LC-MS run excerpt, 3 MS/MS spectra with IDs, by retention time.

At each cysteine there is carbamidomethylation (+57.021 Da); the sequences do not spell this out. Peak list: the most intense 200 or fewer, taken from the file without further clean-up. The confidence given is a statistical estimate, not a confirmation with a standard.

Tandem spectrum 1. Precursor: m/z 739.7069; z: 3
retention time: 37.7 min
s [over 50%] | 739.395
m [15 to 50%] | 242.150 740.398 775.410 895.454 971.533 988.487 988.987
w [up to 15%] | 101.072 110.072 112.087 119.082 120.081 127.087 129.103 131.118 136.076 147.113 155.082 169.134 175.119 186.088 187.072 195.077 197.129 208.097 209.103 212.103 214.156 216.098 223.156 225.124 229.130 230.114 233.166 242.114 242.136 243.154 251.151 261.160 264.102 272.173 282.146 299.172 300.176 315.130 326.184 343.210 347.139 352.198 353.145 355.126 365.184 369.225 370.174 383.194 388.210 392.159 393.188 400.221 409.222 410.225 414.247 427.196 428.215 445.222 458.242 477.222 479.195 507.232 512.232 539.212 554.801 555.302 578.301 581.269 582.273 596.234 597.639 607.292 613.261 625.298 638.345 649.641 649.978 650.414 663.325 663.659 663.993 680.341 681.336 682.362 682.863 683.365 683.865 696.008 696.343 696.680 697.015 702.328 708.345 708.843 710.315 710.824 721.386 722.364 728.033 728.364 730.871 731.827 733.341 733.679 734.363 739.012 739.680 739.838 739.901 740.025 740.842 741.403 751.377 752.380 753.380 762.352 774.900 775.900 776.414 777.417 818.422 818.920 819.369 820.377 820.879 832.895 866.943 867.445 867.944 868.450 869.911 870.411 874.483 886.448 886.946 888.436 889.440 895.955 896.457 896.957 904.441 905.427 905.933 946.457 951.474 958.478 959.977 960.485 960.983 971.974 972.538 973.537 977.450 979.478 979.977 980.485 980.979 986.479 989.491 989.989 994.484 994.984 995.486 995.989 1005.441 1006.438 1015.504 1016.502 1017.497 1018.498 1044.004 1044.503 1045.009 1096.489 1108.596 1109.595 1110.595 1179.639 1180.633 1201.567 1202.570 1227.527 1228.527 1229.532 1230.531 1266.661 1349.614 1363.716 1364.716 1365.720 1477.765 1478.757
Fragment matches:
imm. Q: 101.072
imm. H: 110.072
imm. R-NH3: 112.087
GP-CO internal: 127.087
imm. Y: 136.076
GP internal: 155.082
PV-CO internal: 169.134
y1: 175.119
QG internal: 186.088
GE internal: 187.072
PV internal: 197.129
AH internal: 209.103
NP internal: 212.103
a2: 214.156
b2-NH3: 225.124
y2-NH3: 229.130
GPS internal: 242.114
b2: 242.150
b2 isotope: 243.154
b3-NH3: 282.146
b3: 299.172
b3 isotope: 300.176
QGE internal: 315.130
y3-NH3: 326.184
y3: 343.210
PSAN internal: 370.174
y7++: 388.210
PSAH internal: 393.188
a4: 400.221
y4: 414.247
b4: 428.215
y10++: 554.801
y10++ isotope: 555.302
y13++: 682.362
y13++ isotope: 682.863
y13++ 2nd isotope: 683.365
y13++ 3rd isotope: 683.865
y14-NH3++: 730.871
y15++: 774.900
y7: 775.410
y7 isotope: 776.414
y7 2nd isotope: 777.417
y16++: 818.422
y16++ isotope: 818.920
y17++: 866.943
y17++ isotope: 867.445
y17++ 2nd isotope: 867.944
y17++ 3rd isotope: 868.450
y8: 874.483
y18-H2O++: 886.448
y18-NH3++: 886.946
y18++: 895.454
y18++ isotope: 895.955
y18++ 2nd isotope: 896.457
y18++ 3rd isotope: 896.957
y19++: 959.977
y19++ isotope: 960.485
y19++ 2nd isotope: 960.983
y9: 971.533
y9 isotope: 972.538
y9 2nd isotope: 973.537
y20-H2O++: 979.478
y20-NH3++: 979.977
y20-NH3++ isotope: 980.485
y20-NH3++ 2nd isotope: 980.979
b20++: 986.479
y20++: 988.487
y20++ isotope: 988.987
y20++ 2nd isotope: 989.491
y20++ 3rd isotope: 989.989
y21-NH3++: 1044.004
y21-NH3++ isotope: 1044.503
y21-NH3++ 2nd isotope: 1045.009
y10: 1108.596
y10 isotope: 1109.595
y10 2nd isotope: 1110.595
y11: 1179.639
y11 isotope: 1180.633
y12: 1266.661
y13: 1363.716
y13 isotope: 1364.716
y13 2nd isotope: 1365.720
y14: 1477.765
y14 isotope: 1478.757
Best match: LQGEGPSANPSAHPVPTYAPAR (99%)

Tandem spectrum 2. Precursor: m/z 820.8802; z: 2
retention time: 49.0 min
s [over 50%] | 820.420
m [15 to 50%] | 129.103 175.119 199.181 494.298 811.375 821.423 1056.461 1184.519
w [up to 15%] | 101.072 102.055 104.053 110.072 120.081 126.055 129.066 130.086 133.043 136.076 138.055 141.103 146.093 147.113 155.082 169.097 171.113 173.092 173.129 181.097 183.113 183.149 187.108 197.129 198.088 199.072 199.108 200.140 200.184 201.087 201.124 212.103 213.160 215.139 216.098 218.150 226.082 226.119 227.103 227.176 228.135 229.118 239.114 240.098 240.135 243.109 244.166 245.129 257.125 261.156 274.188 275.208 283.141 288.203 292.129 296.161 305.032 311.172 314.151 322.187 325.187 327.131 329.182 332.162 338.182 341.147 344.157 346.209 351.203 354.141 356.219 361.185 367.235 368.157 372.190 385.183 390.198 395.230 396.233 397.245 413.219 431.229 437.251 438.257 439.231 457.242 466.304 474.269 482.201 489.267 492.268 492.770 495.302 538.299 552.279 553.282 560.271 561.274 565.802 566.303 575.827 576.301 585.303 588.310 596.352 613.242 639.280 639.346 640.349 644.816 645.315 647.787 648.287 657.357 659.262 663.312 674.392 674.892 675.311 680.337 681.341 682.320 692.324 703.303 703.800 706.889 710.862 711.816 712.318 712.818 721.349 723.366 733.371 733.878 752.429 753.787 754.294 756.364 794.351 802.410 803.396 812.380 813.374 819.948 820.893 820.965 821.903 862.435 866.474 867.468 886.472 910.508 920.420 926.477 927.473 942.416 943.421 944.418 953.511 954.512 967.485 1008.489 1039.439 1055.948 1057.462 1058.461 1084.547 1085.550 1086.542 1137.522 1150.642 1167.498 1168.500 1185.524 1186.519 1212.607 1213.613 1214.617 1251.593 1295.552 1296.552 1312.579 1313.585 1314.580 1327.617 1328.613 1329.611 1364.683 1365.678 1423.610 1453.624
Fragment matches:
imm. Q: 101.072
imm. M: 104.053
imm. Y: 136.076
a2: 173.129
y1: 175.119
b2-H2O: 183.113
b2: 201.124
y2: 274.188
b3-H2O: 311.172
b3: 329.182
SQQ internal: 344.157
QQQ internal: 385.183
y3: 437.251
y3 isotope: 438.257
b4-H2O: 439.231
b4: 457.242
y4: 552.279
y4 isotope: 553.282
b5: 585.303
y10-H2O++: 647.787
y10-H2O++ isotope: 648.287
y5-NH3: 663.312
y5: 680.337
y5 isotope: 681.341
b6-NH3: 682.320
y11-H2O++: 711.816
y11-H2O++ isotope: 712.318
y11-H2O++ 2nd isotope: 712.818
y6-NH3: 794.351
y6: 811.375
y6 isotope: 812.380
y7: 942.416
y7 isotope: 943.421
y7 2nd isotope: 944.418
y8-NH3: 1039.439
y8: 1056.461
y8 isotope: 1057.462
y8 2nd isotope: 1058.461
y9-NH3: 1167.498
y9-NH3 isotope: 1168.500
y9: 1184.519
y9 isotope: 1185.524
y9 2nd isotope: 1186.519
y10-NH3: 1295.552
y10-NH3 isotope: 1296.552
y10: 1312.579
y10 isotope: 1313.585
y10 2nd isotope: 1314.580
y11-NH3: 1423.610
Best match: LSQQQNMMQDYVR (99%)

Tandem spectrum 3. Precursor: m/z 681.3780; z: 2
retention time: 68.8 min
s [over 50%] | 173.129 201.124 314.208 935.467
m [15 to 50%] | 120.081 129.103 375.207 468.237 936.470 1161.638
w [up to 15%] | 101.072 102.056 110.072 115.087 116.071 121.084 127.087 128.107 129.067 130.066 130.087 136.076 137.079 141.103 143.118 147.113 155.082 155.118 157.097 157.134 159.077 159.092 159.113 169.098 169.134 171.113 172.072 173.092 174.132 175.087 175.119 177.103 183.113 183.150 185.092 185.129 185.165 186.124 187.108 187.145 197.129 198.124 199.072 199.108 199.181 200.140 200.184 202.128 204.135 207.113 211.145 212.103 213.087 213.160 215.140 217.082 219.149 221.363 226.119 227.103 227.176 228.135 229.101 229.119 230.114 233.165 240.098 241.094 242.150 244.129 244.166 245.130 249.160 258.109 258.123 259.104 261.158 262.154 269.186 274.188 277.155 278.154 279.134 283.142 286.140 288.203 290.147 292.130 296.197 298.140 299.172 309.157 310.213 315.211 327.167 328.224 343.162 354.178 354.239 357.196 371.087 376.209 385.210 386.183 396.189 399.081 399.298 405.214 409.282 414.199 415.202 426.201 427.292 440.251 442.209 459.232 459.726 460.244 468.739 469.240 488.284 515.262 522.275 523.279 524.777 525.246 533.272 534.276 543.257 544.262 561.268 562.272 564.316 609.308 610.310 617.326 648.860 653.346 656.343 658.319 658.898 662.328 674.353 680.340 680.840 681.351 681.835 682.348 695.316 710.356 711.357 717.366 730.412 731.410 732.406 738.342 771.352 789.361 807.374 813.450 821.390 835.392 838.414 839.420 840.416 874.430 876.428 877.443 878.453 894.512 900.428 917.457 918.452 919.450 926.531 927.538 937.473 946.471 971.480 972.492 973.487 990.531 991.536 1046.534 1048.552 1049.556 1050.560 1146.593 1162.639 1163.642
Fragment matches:
imm. Q: 101.072
imm. F: 120.081
imm. F isotope: 121.084
y1-H2O: 129.103
y1-NH3: 130.087
y1: 147.113
a2: 173.129
a2 isotope: 174.132
b2-H2O: 183.113
LP-CO internal: 183.150
VL-CO internal: 185.165
PQ-CO internal: 198.124
LL-CO internal: 199.181
LL-CO internal isotope: 200.184
b2: 201.124
b2 isotope: 202.128
LP internal: 211.145
QT-H2O internal: 212.103
VL internal: 213.160
PQ internal: 226.119
LL internal: 227.176
PM internal: 229.101
QT internal: 230.114
FP internal: 245.130
y2: 278.154
b3-H2O: 296.197
PQT-H2O internal: 309.157
b3: 314.208
b3 isotope: 315.211
PQT internal: 327.167
y3-H2O: 357.196
y3: 375.207
y3 isotope: 376.209
a4: 399.298
b4-H2O: 409.282
PQTS internal: 414.199
PQTS internal isotope: 415.202
b4: 427.292
LPQT internal: 440.251
y8-H2O++: 459.232
y8-NH3++: 459.726
y8++: 468.237
y8++ isotope: 468.739
y8++ 2nd isotope: 469.240
y4: 522.275
y4 isotope: 523.279
y9++: 524.777
PQTSF internal: 561.268
PQTSF internal isotope: 562.272
y5: 609.308
y5 isotope: 610.310
PQTSFP internal: 658.319
y6: 710.356
y6 isotope: 711.357
y7-NH3: 821.390
y7: 838.414
y7 isotope: 839.420
y7 2nd isotope: 840.416
y8-H2O: 917.457
y8-H2O isotope: 918.452
y8-H2O 2nd isotope: 919.450
y8: 935.467
y8 isotope: 936.470
y8 2nd isotope: 937.473
y9: 1048.552
y9 isotope: 1049.556
y9 2nd isotope: 1050.560
y10: 1161.638
y10 isotope: 1162.639
y10 2nd isotope: 1163.642
Best match: TVLLPQTSFPMK (99%)

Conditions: Sample source (organism): Homo sapiens. The sample: material: bladder tissue; method: LC-MS/MS, Q Exactive HF. Fragmentation used: HCD.